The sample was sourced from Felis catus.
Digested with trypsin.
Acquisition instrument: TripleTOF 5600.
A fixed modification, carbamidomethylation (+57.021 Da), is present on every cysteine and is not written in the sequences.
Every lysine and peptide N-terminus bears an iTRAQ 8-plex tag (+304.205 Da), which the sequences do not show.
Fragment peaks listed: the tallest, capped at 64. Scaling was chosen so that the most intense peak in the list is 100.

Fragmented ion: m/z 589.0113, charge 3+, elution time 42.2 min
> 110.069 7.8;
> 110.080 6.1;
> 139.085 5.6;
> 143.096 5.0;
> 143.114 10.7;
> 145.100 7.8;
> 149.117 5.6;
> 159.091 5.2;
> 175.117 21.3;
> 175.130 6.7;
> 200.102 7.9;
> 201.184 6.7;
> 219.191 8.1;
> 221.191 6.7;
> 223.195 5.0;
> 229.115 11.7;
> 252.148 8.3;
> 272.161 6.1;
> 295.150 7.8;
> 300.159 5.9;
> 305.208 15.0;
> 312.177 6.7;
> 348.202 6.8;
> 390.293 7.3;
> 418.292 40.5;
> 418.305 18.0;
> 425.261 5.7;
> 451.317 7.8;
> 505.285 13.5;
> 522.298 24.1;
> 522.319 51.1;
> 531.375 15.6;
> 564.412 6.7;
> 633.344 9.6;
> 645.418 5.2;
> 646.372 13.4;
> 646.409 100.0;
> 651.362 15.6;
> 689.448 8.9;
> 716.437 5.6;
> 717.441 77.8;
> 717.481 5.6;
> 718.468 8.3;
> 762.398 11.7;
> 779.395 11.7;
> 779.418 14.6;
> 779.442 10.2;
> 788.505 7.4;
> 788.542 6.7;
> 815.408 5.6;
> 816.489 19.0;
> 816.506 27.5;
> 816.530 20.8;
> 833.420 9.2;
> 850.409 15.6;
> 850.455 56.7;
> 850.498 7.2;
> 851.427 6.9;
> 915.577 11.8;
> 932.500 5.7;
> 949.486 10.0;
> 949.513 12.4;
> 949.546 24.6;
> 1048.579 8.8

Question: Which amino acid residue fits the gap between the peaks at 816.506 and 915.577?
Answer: The difference is 99.071, which corresponds to valine (V), residue mass 99.068.

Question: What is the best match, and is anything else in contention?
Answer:
#1 ILDAVVAQEPLHR (0.99)

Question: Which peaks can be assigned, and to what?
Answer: y1 (175.12), y2 (312.18), y3 (425.26), y4 (522.32), y5 (651.36), y6 (779.42), y7 (850.46), y8 (949.51), y9 (1048.58), b1 (418.29), b2 (531.38), b3 (646.41), b4 (717.44), b5 (816.51), b6 (915.58), y2-17 (295.15), y4-17 (505.29), y5-18 (633.34), y6-17 (762.40), y7-17 (833.42), y8-17 (932.50), a1 (390.29), a4 (689.45), internal AQ (200.10), internal LD (229.12), internal PLH (348.20), imm H (110.07)

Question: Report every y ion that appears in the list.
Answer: y1, y2, y3, y4, y5, y6, y7, y8 and y9.

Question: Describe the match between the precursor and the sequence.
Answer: The calculated m/z comes out at 589.0140, for an error of -4.5 ppm.

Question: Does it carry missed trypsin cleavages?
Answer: No missed cleavages.

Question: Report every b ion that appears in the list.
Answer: b1, b2, b3, b4, b5 and b6.